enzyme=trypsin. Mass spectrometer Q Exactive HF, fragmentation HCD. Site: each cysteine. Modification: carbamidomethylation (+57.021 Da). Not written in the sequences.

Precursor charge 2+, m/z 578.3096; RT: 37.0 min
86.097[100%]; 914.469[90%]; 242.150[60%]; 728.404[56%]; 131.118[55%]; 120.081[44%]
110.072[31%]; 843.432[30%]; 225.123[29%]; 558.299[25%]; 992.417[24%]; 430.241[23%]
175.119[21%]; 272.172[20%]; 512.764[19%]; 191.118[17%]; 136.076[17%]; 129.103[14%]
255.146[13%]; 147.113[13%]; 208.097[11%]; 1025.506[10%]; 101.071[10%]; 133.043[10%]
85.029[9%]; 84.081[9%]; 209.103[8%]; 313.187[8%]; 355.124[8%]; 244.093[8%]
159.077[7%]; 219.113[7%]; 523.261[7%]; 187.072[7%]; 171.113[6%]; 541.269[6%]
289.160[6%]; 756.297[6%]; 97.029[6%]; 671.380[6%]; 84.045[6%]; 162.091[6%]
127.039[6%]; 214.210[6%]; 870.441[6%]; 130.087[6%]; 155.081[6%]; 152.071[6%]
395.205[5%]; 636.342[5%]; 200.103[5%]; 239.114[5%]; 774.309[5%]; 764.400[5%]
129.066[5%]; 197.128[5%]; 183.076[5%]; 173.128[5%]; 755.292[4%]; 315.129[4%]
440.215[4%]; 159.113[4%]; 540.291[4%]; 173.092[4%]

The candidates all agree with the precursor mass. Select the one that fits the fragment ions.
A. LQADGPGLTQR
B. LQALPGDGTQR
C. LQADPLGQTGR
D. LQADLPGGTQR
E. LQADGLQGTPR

Chosen: E (LQADGLQGTPR). Matched b and y ions: 7 for A, 5 for B, 6 for C, 6 for D and 10 for E.

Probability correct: 99%
Ions assigned:
86.097,immonium L/I
914.469,y(9)
242.150,b(2)
728.404,y(7)
843.432,y(8)
225.123,b(2)-NH3
558.299,y(5)
430.241,y(4)
175.119,y(1)
272.172,y(2)
512.764,y(10)-H2O^2
255.146,y(2)-NH3
1025.506,y(10)-NH3
101.071,immonium Q
313.187,b(3)
244.093,int ADG
159.077,int GT
187.072,int AD
171.113,int GL
541.269,y(5)-NH3
671.380,y(6)
84.045,immonium Q-NH3
200.103,int QA
315.129,int QAD
540.291,y(5)-H2O